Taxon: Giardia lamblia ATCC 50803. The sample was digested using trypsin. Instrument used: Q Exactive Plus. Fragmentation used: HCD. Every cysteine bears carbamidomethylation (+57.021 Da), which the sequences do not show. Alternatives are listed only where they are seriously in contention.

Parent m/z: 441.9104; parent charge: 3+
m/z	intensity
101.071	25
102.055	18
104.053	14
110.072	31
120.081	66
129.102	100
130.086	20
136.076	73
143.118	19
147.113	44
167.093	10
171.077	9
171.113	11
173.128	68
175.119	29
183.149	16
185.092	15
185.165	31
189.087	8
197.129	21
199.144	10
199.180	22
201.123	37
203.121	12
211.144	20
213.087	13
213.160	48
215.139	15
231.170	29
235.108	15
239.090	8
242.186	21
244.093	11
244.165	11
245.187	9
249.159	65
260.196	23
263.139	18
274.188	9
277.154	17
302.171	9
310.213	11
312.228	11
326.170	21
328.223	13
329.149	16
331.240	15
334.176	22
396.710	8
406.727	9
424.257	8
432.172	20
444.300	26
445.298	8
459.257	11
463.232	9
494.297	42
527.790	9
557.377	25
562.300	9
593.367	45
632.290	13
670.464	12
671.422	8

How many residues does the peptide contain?
A total of 12 residues.

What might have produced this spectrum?
TVTSQDVVYALK, very strong, 99%

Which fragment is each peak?
147.113 y1 | 260.196 y2 | 494.297 y4 | 593.367 y5 | 562.300 y10^2 | 201.123 b2 | 302.171 b3 | 632.290 b6 | 129.102 y1-H2O | 130.086 y1-NH3 | 242.186 y2-H2O | 459.257 y8-H2O^2 | 173.128 a2 | 334.176 internal VYA | 432.172 internal TSQD | 101.071 imm Q | 136.076 imm Y

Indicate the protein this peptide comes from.
Histone H4 (GL50803_00135002, A8BUJ9, Giardia intestinalis), residues 77 to 88.

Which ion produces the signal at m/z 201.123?
m/z: 201.123 | Ion: b2 | Description: the first 2 residues (TV), charge 1+

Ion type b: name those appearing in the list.
b2, b3 and b6.